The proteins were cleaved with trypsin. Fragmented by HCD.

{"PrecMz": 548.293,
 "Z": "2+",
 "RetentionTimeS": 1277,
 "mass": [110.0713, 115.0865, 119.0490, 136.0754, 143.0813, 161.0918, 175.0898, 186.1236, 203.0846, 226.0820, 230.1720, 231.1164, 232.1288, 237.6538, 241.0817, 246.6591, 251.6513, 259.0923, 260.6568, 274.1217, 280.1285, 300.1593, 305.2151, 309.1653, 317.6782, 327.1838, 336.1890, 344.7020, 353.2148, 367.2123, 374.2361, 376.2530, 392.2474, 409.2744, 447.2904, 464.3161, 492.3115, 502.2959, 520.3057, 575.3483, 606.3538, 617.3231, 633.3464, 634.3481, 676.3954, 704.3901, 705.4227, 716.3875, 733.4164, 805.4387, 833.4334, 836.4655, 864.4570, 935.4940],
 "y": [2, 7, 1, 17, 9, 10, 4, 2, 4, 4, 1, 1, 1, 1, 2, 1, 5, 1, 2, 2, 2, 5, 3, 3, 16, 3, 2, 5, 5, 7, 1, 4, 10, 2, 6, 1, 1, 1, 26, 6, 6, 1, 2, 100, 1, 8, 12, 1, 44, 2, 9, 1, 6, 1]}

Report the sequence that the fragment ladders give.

Precursor record: m/z 548.293 | charge 2+ | neutral mass 1094.571 Da.

b series, N-terminal end first, starting from the mass of a proton (1.007):
b1 392.2474: +391.2401 = S with the terminal +304.21
b2 520.3057: +128.0583 = Q
b3 634.3481: +114.0424 = N
b4 733.4164: +99.0683 = V
b5 864.4570: +131.0406 = M
b6 935.4940: +71.0370 = A
From the last b ion to the whole peptide (MH+ - H2O): 142.07 = tentatively A + A

These singly charged ions give only part of the sequence: (+304.21)-SQNVMA[gap 142.07].

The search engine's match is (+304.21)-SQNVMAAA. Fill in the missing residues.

142.07 Da is AA, whose residues add up to 142.074.
Whole peptide: calculated 1094.571 Da, measured 1094.571.

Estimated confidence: almost certain
Assignments:
143.0813 y(2)-H2O
161.0918 y(2)
175.0898 internal-MA-CO
203.0846 internal-MA
231.1164 internal-VM
232.1288 y(3)
274.1217 internal-MAA
305.2151 tag ion
392.2474 b(1)
492.3115 a(2)
502.2959 b(2)-H2O
520.3057 b(2)
606.3538 a(3)
617.3231 b(3)-NH3
634.3481 b(3)
705.4227 a(4)
716.3875 b(4)-NH3
733.4164 b(4)
836.4655 a(5)
864.4570 b(5)
935.4940 b(6)